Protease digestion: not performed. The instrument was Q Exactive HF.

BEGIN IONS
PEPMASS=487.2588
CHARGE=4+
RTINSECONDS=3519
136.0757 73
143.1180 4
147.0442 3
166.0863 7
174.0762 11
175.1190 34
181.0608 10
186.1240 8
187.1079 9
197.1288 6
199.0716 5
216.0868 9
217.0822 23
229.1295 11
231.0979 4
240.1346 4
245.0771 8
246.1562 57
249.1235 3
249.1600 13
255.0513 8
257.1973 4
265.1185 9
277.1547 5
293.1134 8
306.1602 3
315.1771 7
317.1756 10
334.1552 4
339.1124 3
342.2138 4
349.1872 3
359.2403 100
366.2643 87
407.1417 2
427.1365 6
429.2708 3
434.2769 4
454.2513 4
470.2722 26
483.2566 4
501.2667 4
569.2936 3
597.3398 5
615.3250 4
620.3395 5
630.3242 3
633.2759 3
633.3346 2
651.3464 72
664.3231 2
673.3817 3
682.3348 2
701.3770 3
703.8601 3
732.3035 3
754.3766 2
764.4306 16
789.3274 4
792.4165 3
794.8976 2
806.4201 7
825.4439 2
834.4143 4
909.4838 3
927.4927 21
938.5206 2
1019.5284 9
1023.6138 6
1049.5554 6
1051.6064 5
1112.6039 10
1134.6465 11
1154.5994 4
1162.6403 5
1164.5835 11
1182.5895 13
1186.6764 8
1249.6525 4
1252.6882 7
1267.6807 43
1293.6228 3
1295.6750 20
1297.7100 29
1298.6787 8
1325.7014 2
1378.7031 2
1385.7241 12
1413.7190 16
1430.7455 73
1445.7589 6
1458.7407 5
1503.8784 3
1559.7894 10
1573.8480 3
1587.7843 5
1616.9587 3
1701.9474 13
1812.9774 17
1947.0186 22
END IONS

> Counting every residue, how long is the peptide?
Peptide length = 15 residues.

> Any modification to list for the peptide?
None.

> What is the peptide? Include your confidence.
* DEKKFWGKYLYEIAR	firm, 99%

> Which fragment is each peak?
{"359.2403": "y3", "1430.7455": "a11", "136.0757": "imm. Y", "651.3464": "y5", "246.1562": "y2", "1267.6807": "a10", "175.1190": "y1", "470.2722": "y4-H2O", "217.0822": "a2", "927.4927": "y7", "1295.6750": "b10", "1812.9774": "y14-H2O", "764.4306": "y6", "249.1600": "internal YL-CO", "1182.5895": "b9", "1701.9474": "y13", "1164.5835": "b9-H2O", "229.1295": "y2-NH3", "1112.6039": "y9", "1559.7894": "a12", "265.1185": "internal YE-CO", "1019.5284": "b8", "245.0771": "b2", "1298.6787": "y10", "186.1240": "internal GK", "293.1134": "internal YE", "806.4201": "a6", "1445.7589": "y11", "1587.7843": "b12", "277.1547": "internal YL", "1458.7407": "b11", "834.4143": "b6", "334.1552": "internal FW", "501.2667": "b4", "1154.5994": "a9", "483.2566": "b4-H2O", "342.2138": "y3-NH3", "257.1973": "internal KK", "306.1602": "internal FW-CO", "909.4838": "y7-H2O", "1573.8480": "y12", "630.3242": "b5-H2O", "349.1872": "internal GKY", "633.3346": "y5-H2O"}